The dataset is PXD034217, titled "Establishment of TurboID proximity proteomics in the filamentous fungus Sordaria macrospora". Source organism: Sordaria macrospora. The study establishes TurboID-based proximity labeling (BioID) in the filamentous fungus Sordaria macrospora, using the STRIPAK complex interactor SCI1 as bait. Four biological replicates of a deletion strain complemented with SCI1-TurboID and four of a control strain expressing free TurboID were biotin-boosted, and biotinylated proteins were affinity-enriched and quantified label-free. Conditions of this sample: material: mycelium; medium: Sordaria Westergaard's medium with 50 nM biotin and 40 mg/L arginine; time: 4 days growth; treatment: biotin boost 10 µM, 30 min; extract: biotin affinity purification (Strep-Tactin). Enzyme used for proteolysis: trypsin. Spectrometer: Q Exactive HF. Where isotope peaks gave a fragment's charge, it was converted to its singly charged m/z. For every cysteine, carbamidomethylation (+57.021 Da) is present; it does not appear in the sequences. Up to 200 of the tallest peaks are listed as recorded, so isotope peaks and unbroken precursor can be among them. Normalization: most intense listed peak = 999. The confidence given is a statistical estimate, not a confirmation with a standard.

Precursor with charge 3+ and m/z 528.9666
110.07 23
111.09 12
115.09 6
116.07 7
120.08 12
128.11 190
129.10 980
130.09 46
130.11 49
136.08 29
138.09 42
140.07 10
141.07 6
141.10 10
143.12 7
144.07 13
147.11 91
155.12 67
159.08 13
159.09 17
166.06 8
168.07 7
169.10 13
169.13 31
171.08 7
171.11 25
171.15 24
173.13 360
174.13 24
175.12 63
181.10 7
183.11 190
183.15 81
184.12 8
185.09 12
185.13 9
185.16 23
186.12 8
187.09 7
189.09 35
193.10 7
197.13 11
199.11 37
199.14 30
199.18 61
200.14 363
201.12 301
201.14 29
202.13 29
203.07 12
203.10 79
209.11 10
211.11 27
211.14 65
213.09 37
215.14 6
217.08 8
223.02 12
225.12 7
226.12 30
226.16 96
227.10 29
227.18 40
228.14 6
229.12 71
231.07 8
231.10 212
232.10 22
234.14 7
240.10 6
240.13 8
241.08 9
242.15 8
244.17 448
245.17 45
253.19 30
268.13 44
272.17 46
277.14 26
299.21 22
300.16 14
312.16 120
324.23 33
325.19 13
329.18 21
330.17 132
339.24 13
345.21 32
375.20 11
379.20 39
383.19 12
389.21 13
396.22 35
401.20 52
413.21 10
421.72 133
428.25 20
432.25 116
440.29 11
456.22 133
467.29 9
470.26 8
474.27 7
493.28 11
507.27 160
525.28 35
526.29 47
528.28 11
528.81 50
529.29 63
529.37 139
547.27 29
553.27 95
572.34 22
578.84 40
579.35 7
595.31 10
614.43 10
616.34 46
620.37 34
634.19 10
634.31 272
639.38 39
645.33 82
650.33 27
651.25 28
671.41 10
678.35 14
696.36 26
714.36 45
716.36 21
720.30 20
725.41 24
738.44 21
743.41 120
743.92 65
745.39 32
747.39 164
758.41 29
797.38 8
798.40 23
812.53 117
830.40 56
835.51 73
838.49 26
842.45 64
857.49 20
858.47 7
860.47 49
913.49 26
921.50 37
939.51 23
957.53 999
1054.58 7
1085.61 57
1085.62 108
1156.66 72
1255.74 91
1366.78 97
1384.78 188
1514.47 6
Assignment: VTEVAKPIISDSTPK (near certain, 99%)
PTMs: none
Precursor error: +0.6 ppm
Bonds covered: 14 of 14
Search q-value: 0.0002
Residues whose order the peaks leave open: none
Labelled peaks:
* 147.11 = y1
* 244.17 = y2
* 345.21 = y3
* 432.25 = y4
* 547.27 = y5
* 634.31 = y6
* 747.39 = y7
* 860.47 = y8
* 957.53 = y9
* 1085.62 = y10
* 1156.66 = y11
* 578.84 = y11++
* 1255.74 = y12
* 1384.78 = y13
* 743.41 = y14++
* 201.12 = b2
* 330.17 = b3
* 725.41 = b7
* 838.49 = b8
* 129.10 = y1-H2O
* 130.09 = y1-NH3
* 226.16 = y2-H2O
* 939.51 = y9-H2O
* 470.26 = y9-H2O++
* 1366.78 = y13-H2O
* 183.11 = b2-H2O
* 312.16 = b3-H2O
* 467.29 = b9-H2O++
* 173.13 = a2
* 143.12 = internal VA-CO
* 171.08 = internal ST-H2O
* 171.11 = internal VA
* 181.10 = internal TP-H2O
* 183.15 = internal PI-CO
* 189.09 = internal ST
* 199.11 = internal TP
* 199.18 = internal II-CO
* 200.14 = internal AK
* 203.07 = internal SD
* 203.10 = internal TE-CO
* 211.11 = internal EV-H2O
* 211.14 = internal PI
* 213.09 = internal TE-H2O
* 227.18 = internal II
* 229.12 = internal EV
* 231.10 = internal TE
* 299.21 = internal VAK
* 300.16 = internal EVA
* 324.23 = internal PII
* 339.24 = internal KPI
* 401.20 = internal TEVA
* 428.25 = internal EVAK
* 526.29 = internal PIISD
* 130.11 = y1-H2O isotope
* 174.13 = a2 isotope
* 184.12 = b2-H2O isotope
* 201.14 = internal AK isotope
* 202.13 = b2 isotope
* 232.10 = internal TE isotope
* 245.17 = y2 isotope